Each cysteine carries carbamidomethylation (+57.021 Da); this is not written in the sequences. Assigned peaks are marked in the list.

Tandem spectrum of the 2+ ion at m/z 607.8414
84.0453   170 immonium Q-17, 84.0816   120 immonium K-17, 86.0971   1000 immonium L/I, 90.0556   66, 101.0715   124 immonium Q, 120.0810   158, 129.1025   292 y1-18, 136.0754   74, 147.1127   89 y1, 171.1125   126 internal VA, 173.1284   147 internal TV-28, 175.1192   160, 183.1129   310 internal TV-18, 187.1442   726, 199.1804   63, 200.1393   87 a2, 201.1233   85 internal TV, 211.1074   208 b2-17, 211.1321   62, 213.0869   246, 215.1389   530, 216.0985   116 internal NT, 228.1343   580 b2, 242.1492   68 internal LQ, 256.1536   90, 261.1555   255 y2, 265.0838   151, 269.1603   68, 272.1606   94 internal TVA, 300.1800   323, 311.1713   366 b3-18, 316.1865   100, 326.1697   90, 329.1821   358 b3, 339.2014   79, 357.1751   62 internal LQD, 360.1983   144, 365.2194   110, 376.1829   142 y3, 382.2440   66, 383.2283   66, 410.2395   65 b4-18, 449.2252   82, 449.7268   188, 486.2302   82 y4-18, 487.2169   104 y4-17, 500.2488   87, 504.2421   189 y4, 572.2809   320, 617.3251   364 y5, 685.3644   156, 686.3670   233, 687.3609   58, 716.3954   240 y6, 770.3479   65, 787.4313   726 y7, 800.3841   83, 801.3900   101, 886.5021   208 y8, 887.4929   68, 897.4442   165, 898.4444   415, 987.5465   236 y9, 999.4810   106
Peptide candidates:
  LNTVAVLQDNK | 99%
Mods: none
Formula: C52H91N15O18
Theoretical neutral mass: 1213.6667 Da
Precursor mass error: +1.3 ppm
Matched intensity: 56%
Backbone bonds with an ion: 9 of 10
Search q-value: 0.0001
Precursor neutral mass: 1213.668 Da

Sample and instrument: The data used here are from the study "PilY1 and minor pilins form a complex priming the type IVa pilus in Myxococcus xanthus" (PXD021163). This one is from Myxococcus xanthus DK 1622. The sample: strain: DK1622 derivative. Protease for the digest: trypsin. The instrument was Q Exactive.